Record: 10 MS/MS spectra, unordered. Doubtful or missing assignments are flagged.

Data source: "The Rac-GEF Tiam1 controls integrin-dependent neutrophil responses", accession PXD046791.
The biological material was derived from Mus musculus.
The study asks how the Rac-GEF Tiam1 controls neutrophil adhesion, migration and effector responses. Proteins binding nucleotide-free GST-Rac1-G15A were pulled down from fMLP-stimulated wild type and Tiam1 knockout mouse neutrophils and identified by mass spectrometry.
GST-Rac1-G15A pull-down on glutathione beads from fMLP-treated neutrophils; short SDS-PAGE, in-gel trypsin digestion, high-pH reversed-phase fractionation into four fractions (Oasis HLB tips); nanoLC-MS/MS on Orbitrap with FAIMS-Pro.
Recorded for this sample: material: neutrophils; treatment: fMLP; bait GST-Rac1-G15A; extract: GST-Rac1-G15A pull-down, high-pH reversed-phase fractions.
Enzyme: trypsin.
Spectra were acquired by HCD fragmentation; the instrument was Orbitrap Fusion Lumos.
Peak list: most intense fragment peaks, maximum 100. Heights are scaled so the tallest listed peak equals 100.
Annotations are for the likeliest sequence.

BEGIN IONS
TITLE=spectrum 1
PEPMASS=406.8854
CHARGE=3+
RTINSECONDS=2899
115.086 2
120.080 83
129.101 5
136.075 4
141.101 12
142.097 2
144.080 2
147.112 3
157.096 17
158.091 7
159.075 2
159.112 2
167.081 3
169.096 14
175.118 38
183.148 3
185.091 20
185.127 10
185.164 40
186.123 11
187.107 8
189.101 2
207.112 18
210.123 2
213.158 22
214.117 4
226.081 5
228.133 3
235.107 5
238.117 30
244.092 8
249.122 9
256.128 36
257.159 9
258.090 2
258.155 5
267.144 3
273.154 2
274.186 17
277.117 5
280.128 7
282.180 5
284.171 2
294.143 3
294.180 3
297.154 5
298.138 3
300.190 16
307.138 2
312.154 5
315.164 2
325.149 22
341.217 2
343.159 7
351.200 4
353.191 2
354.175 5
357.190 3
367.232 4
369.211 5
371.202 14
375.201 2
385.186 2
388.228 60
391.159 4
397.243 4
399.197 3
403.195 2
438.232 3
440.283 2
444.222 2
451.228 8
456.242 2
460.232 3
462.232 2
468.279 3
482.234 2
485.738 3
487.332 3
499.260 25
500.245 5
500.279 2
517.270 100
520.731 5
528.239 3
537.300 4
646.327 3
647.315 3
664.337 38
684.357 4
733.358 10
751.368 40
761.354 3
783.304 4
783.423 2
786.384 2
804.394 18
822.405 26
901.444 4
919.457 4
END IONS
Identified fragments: {"y1": 175.12, "y2": 274.19, "y3": 388.23, "y4": 517.27, "y5": 664.34, "y6": 751.37, "y7": 822.41, "y8": 919.46, "y8(2+)": 460.23, "b2": 213.16, "b3": 300.19, "b4": 397.24, "b5": 468.28, "y1-NH3": 158.09, "y2-NH3": 257.16, "y3-NH3": 371.20, "y4-H2O": 499.26, "y4-NH3": 500.25, "y5-H2O": 646.33, "y5-NH3": 647.32, "y6-H2O": 733.36, "y7-H2O": 804.39, "y7-NH3(2+)": 403.20, "y8-H2O": 901.44, "y8-H2O(2+)": 451.23, "b3-H2O": 282.18, "b6-H2O": 537.30, "a2": 185.16, "a5": 440.28, "internal PA-CO": 141.10, "internal SP-CO": 157.10, "internal AS": 159.08, "internal VS-CO": 159.11, "internal SP-H2O": 167.08, "internal PA": 169.10, "internal SP": 185.09, "internal NV-CO": 186.12, "internal VS": 187.11, "internal SF-CO": 207.11, "internal NV": 214.12, "internal EN-H2O": 226.08, "internal SF": 235.11, "internal SPA-H2O": 238.12, "internal EN": 244.09, "internal FE-CO": 249.12, "internal SPA": 256.13, "internal FE": 277.12, "internal ENV-H2O": 325.15, "internal ENV": 343.16, "internal FEN": 391.16, "Imm-F": 120.08}
Candidate: LVSPASFENVR
Conf.: confident, 99%
Theoretical neutral mass: 1217.6404 Da
Precursor error: -5.0 ppm
Bond coverage: 9 of 10
Precursor neutral mass: 1217.634 Da

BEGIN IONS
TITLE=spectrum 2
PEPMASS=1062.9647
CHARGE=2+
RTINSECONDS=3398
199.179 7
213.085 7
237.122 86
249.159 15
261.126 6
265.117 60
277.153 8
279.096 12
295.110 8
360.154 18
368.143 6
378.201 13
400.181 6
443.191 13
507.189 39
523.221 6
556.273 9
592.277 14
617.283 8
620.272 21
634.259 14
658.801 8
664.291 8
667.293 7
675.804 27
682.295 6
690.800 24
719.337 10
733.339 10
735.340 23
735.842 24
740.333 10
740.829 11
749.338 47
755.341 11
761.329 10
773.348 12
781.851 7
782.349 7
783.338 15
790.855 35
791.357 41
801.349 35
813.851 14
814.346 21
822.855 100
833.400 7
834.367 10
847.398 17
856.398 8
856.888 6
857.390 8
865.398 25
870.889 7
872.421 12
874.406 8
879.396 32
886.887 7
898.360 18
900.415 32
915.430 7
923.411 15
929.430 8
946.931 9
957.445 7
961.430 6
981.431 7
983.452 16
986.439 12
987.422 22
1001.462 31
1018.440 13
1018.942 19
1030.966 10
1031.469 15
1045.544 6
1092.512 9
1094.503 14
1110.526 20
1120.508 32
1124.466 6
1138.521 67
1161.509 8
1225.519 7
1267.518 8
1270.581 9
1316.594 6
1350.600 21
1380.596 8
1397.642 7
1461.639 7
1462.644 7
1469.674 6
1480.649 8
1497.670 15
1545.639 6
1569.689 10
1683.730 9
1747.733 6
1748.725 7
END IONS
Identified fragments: {"y3": 368.14, "y9": 1124.47, "y10": 1225.52, "y12": 1461.64, "y15": 1747.73, "b2": 265.12, "b3": 378.20, "b6": 664.29, "b7": 801.35, "b8": 900.42, "b9": 1001.46, "b10": 1138.52, "b12": 1350.60, "b12(2+)": 675.80, "b13": 1497.67, "b13(2+)": 749.34, "b14(2+)": 822.86, "b15(2+)": 879.40, "b17(2+)": 1018.44, "y8-CH4SO": 923.41, "y10-CH4SO": 1161.51, "y12-CH4SO": 1397.64, "y14-CH4SO": 1569.69, "y15-CH4SO": 1683.73, "b7-H2O": 783.34, "b9-H2O": 983.45, "b10-H2O": 1120.51, "b12-NH3(2+)": 667.29, "b13-NH3": 1480.65, "b13-H2O(2+)": 740.33, "b13-NH3(2+)": 740.83, "b14-H2O(2+)": 813.85, "b14-NH3(2+)": 814.35, "b15-NH3(2+)": 870.89, "a2": 237.12, "a7": 773.35, "a8": 872.42, "a10": 1110.53, "a13": 1469.67, "precursor-CH4SO(2+)": 1030.97, "internal PD": 213.09, "internal YL-CO": 249.16, "internal M[Oxidation]L": 261.13, "internal YL": 277.15, "internal YD": 279.10, "internal FM[Oxidation]": 295.11, "internal PDF": 360.15, "internal LNGD": 400.18, "internal PDFM[Oxidation]": 507.19, "internal DFM[Oxidation]L": 523.22, "internal PDFM[Oxidation]L": 620.27, "b17(2+)+i": 1018.94, "precursor-CH4SO(2+)+i": 1031.47, "y12+i": 1462.64, "y15+i": 1748.73}
Candidate: TYLNGDHVTHPDFM[Oxidation]LYDA
Conf.: confident, 99%
Theoretical neutral mass: 2123.9259 Da
Precursor error: -5.2 ppm
Bond coverage: 12 of 17
Protein's organism: Schistosoma japonicum
Precursor neutral mass: 2123.915 Da

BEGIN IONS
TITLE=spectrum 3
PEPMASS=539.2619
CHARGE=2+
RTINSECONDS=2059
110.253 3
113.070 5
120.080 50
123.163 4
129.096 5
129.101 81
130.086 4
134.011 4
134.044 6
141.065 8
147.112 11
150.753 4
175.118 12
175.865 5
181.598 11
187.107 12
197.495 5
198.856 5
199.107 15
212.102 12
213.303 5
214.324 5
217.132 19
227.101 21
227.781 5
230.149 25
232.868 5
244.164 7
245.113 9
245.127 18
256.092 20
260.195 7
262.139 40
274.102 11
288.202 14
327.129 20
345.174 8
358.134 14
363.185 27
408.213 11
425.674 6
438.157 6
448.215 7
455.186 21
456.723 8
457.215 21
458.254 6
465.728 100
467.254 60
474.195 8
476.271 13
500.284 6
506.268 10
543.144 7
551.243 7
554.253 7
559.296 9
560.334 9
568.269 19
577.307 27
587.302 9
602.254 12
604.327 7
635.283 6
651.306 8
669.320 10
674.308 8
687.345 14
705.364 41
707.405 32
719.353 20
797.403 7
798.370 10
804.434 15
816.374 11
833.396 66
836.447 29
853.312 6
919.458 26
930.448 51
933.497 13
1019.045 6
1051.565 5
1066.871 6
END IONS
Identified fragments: {"y1": 134.04, "y2": 262.14, "y3": 363.19, "y4": 476.27, "y5": 604.33, "y6": 719.35, "y7": 833.40, "y8": 930.45, "y8(2+)": 465.73, "b2": 245.13, "b4": 474.20, "b5": 602.25, "y2-NH3": 245.11, "y3-H2O": 345.17, "y4-H2O": 458.25, "y5-NH3": 587.30, "y8-H2O(2+)": 456.72, "y8-NH3(2+)": 457.22, "b7-H2O": 798.37, "a2": 217.13, "internal PND": 327.13, "internal NDQ": 358.13, "internal PNDQ": 455.19, "internal PNDQL": 568.27, "internal PNDQLT": 669.32, "Imm-F": 120.08}
Candidate: FPNDQLTKD
Conf.: confident, 99%
Theoretical neutral mass: 1076.5138 Da
Precursor error: -4.3 ppm
Bond coverage: 8 of 8
Protein's organism: Mus musculus
Precursor neutral mass: 1076.509 Da

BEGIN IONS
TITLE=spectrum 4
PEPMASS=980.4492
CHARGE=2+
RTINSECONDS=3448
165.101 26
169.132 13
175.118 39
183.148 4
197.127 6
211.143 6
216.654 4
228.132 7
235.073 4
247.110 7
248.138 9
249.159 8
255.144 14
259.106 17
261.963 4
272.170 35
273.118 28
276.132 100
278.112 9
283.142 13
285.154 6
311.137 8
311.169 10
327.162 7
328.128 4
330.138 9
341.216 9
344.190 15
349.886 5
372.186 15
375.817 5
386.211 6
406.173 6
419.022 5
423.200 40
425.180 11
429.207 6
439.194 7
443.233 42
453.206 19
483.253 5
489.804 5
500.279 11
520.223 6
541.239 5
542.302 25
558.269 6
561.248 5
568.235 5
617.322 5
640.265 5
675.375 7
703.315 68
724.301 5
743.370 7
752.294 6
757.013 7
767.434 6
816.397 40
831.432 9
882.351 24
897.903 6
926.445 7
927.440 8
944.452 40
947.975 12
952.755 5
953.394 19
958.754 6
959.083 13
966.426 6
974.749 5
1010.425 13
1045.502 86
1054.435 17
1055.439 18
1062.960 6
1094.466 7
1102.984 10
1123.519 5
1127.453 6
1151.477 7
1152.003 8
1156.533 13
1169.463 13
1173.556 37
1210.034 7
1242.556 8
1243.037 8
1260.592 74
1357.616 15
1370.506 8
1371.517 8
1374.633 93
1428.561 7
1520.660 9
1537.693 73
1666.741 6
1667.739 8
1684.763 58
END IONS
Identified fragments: none
Candidate: no reliable match
Precursor neutral mass: 1958.884 Da

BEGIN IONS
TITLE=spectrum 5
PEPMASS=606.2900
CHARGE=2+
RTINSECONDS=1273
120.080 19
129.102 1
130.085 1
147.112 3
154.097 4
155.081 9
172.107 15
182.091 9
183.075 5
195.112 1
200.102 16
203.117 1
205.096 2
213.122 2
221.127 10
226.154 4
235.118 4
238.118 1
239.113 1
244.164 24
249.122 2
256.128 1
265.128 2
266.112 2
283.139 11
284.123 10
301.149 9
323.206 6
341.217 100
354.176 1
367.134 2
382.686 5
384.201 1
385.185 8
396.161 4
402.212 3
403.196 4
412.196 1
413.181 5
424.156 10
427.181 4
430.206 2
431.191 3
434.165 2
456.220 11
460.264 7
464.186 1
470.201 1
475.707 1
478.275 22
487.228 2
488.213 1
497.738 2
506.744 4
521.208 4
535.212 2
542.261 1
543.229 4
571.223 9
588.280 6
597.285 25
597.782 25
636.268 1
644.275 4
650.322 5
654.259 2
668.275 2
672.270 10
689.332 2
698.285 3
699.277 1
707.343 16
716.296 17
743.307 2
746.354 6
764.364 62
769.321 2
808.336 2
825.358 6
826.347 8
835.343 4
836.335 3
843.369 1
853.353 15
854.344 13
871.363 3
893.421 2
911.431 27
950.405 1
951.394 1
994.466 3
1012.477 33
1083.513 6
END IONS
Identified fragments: {"y1": 147.11, "y2": 244.16, "y3": 341.22, "y4": 478.28, "y6": 650.32, "y7": 707.34, "y7(2+)": 354.18, "y8": 764.36, "y8(2+)": 382.69, "y9": 911.43, "y9(2+)": 456.22, "y10": 1012.48, "y10(2+)": 506.74, "y11": 1083.51, "y11(2+)": 542.26, "b2": 200.10, "b3": 301.15, "b9": 871.36, "y1-H2O": 129.10, "y1-NH3": 130.09, "y2-H2O": 226.15, "y3-H2O": 323.21, "y4-H2O": 460.26, "y7-H2O": 689.33, "y8-H2O": 746.35, "y9-H2O": 893.42, "y10-H2O": 994.47, "y10-H2O(2+)": 497.74, "b2-H2O": 182.09, "b2-NH3": 183.08, "b3-H2O": 283.14, "b3-NH3": 284.12, "b4-H2O": 430.21, "b4-NH3": 431.19, "b5-H2O": 487.23, "b5-NH3": 488.21, "b8-H2O": 716.30, "b9-H2O": 853.35, "b9-NH3": 854.34, "b9-H2O(2+)": 427.18, "b10-H2O": 950.41, "b10-NH3": 951.39, "b10-H2O(2+)": 475.71, "a2": 172.11, "a9": 843.37, "precursor-H2O(2+)": 597.29, "precursor-NH3(2+)": 597.78, "internal PP": 195.11, "internal FG": 205.10, "internal TF-CO": 221.13, "internal HP": 235.12, "internal TF": 249.12, "internal GGDH": 367.13, "Imm-F": 120.08}
Candidate: QATFGGGDHPPK
Conf.: confident, 99%
Theoretical neutral mass: 1210.5731 Da
Precursor error: -6.3 ppm
Bond coverage: 10 of 11
Protein's organism: Schistosoma japonicum
Precursor neutral mass: 1210.565 Da

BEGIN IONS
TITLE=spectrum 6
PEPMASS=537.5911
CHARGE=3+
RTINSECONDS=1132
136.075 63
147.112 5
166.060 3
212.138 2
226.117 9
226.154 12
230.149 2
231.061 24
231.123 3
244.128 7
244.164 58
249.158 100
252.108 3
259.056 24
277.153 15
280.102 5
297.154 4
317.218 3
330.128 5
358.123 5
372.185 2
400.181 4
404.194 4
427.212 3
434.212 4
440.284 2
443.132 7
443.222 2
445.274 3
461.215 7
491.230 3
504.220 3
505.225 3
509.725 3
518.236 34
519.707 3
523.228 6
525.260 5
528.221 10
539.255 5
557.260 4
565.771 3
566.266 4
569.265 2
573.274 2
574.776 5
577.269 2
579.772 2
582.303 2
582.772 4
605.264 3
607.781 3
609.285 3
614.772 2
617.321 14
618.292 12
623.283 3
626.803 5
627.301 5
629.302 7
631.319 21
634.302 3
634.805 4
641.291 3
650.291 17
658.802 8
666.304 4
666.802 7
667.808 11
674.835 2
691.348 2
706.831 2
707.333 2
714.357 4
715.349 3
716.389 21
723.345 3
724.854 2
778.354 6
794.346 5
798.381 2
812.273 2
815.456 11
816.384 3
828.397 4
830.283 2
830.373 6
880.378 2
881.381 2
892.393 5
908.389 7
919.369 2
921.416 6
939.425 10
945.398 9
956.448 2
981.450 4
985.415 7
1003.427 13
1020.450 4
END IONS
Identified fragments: {"y1": 147.11, "y2": 244.16, "y3": 404.19, "y4": 461.22, "y5": 518.24, "y6": 631.32, "y7": 778.35, "y8": 892.39, "y9": 1020.45, "y10(2+)": 574.78, "y12(2+)": 667.81, "b2": 277.15, "y2-H2O": 226.15, "y7-CH4SO": 714.36, "y8-CH4SO": 828.40, "y9-NH3": 1003.43, "y10-NH3(2+)": 566.27, "y11-H2O(2+)": 623.28, "y12-H2O(2+)": 658.80, "y13-H2O(2+)": 715.35, "b7-NH3": 816.38, "a2": 249.16, "internal DK": 244.13, "internal DKQ": 372.19, "internal ADKQ": 443.22, "Imm-Y": 136.08}
Candidate: YIADKQNM[Oxidation]LGGC[Carbamidomethyl]PK
Conf.: likely, 75%
Precursor neutral mass: 1609.751 Da

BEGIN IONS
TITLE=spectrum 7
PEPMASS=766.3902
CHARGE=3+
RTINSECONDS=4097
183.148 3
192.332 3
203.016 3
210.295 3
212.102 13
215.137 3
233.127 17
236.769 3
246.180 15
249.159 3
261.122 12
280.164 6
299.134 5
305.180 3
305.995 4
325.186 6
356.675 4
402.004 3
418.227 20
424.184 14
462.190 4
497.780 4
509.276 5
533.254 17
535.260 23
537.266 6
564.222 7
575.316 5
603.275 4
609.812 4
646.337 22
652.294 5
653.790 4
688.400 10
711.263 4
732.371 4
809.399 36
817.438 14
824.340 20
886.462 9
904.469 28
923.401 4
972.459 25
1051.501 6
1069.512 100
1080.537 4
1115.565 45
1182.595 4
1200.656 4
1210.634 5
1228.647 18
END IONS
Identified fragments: {"y2": 246.18, "y4": 418.23, "y5": 533.25, "y6": 646.34, "y7": 809.40, "y8": 972.46, "y9": 1069.51, "y9(2+)": 535.26, "y10": 1182.60, "b5": 575.32, "b6": 688.40, "b7": 817.44, "b8": 904.47, "b10": 1115.57, "b11": 1228.65, "y9-H2O": 1051.50, "b8-H2O": 886.46, "b11-H2O": 1210.63, "a11": 1200.66, "internal PN": 212.10, "internal PY-CO": 233.13, "internal PY": 261.12, "internal SPN": 299.13, "internal PNL": 325.19, "internal PYY": 424.18, "internal LPYY": 537.27, "internal PYYID": 652.29}
Candidate: KFELGLESPNLPYYIDGDVK
Conf.: likely, 75%
Precursor neutral mass: 2296.149 Da

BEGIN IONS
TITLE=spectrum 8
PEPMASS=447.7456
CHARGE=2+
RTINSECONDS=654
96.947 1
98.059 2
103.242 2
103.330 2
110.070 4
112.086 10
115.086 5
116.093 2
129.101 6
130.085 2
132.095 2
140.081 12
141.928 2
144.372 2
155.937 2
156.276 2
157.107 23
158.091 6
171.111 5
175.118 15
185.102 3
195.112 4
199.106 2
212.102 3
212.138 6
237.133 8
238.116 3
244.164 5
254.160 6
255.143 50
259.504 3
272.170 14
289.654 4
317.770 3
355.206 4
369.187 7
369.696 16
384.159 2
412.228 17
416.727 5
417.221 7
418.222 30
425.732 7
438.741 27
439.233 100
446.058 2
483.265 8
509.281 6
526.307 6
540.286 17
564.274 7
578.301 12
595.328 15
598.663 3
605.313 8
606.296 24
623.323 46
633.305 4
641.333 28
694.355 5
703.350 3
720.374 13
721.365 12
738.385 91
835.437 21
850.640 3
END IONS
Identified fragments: {"y1": 175.12, "y2": 272.17, "y4": 483.27, "y5": 540.29, "y6": 641.33, "y7": 738.39, "y7(2+)": 369.70, "b2": 254.16, "b3": 355.21, "b4": 412.23, "b5": 509.28, "b5(2+)": 255.14, "b6": 623.32, "b7": 720.37, "y1-H2O": 157.11, "y1-NH3": 158.09, "y3-NH3": 369.19, "y7-NH3": 721.37, "b2-NH3": 237.13, "b6-H2O": 605.31, "b6-NH3": 606.30, "b7-NH3": 703.35, "a6": 595.33, "precursor-H2O(2+)": 438.74, "precursor-NH3(2+)": 439.23, "internal PT-CO": 171.11, "internal PT": 199.11, "internal PN": 212.10, "internal PTGPNP": 564.27, "Imm-R-NH3": 112.09}
Candidate: RPTGPNPR
Conf.: confident, 99%
Theoretical neutral mass: 893.4831 Da
Precursor error: -7.3 ppm
Bond coverage: 7 of 7
Protein's organism: Mus musculus
Precursor neutral mass: 893.477 Da

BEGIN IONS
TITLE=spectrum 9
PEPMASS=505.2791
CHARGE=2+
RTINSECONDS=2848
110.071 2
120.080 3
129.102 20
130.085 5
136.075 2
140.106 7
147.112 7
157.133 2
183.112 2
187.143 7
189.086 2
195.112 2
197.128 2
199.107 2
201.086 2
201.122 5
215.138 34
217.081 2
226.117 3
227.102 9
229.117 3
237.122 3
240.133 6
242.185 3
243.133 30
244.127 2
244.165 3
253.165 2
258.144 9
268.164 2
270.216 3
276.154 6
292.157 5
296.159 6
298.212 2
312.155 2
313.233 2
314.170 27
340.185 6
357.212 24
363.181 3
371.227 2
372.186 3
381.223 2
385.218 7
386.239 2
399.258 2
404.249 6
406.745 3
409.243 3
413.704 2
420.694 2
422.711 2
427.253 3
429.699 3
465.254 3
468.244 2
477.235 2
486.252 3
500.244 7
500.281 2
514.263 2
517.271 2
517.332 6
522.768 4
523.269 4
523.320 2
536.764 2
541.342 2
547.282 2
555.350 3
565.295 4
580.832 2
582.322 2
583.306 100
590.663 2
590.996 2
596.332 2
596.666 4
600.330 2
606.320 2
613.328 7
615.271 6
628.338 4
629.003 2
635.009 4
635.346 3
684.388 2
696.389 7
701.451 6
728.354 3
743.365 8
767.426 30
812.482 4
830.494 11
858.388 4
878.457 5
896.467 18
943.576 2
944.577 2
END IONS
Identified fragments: {"y1": 147.11, "y4": 486.25, "y5": 583.31, "y5(2+)": 292.16, "y6": 696.39, "y7": 767.43, "y8": 896.47, "b2": 243.13, "b3": 314.17, "b4": 427.25, "y1-H2O": 129.10, "y1-NH3": 130.09, "y2-H2O": 244.13, "y3-H2O": 357.21, "y4-H2O": 468.24, "y5-H2O": 565.30, "y6-NH3(2+)": 340.19, "y8-H2O": 878.46, "b3-H2O": 296.16, "b4-H2O": 409.24, "a2": 215.14, "a4": 399.26, "internal EA": 201.09, "internal ID-CO": 201.12, "internal ID": 229.12}
Candidate: IEAIPQ[Ammonia-loss]IDK
Conf.: likely, 70%
Precursor neutral mass: 1008.544 Da

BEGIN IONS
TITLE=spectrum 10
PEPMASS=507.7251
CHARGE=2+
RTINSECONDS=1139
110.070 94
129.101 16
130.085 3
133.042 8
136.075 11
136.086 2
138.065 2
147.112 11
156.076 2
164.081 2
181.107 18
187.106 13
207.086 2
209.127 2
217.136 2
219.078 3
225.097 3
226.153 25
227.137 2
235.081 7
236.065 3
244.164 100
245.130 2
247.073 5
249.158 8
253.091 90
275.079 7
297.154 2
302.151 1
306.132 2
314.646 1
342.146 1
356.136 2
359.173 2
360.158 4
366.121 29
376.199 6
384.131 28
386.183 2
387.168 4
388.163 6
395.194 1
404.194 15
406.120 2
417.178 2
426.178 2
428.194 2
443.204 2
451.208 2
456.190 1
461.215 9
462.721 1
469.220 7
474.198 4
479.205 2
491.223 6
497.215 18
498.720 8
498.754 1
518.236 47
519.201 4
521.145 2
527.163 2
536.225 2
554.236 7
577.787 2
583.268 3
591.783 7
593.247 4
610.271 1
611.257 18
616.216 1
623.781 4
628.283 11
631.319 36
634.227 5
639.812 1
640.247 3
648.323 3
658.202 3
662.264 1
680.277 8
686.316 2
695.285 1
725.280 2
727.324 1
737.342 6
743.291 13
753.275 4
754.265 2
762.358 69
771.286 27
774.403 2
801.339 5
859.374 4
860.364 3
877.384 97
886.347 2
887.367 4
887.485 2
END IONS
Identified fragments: {"y1": 147.11, "y2": 244.16, "y3": 404.19, "y4": 461.22, "y5": 518.24, "y6": 631.32, "y7": 762.36, "y8": 877.38, "b2": 253.09, "b3": 384.13, "b4": 497.22, "b5": 554.24, "b6": 611.26, "b6(2+)": 306.13, "b7": 771.29, "y1-H2O": 129.10, "y1-NH3": 130.09, "y2-H2O": 226.15, "y2-NH3": 227.14, "y3-H2O": 386.18, "y3-NH3": 387.17, "y4-H2O": 443.20, "y8-NH3": 860.36, "b2-H2O": 235.08, "b2-NH3": 236.07, "b3-H2O": 366.12, "b4-H2O": 479.21, "b5-H2O": 536.23, "b6-H2O": 593.25, "b7-H2O": 753.28, "b7-NH3": 754.27, "a2": 225.10, "a3": 356.14, "a4": 469.22, "a7": 743.29, "precursor-H2O(2+)": 498.72, "internal ML-CO": 217.14, "internal N[Deamidated]M-CO": 219.08, "internal ML": 245.13, "internal N[Deamidated]M": 247.07, "internal GGC[Carbamidomethyl]": 275.08, "internal MLG": 302.15, "internal MLGG": 359.17, "internal N[Deamidated]ML": 360.16, "internal LGGC[Carbamidomethyl]": 388.16, "internal N[Deamidated]MLG": 417.18, "Imm-H": 110.07, "Imm-C(cam)": 133.04}
Candidate: HN[Deamidated]MLGGC[Carbamidomethyl]PK
Conf.: confident, 99%
Theoretical neutral mass: 1013.4423 Da
Precursor error: -6.5 ppm
Bond coverage: 8 of 8
Protein's organism: Schistosoma japonicum
Precursor neutral mass: 1013.436 Da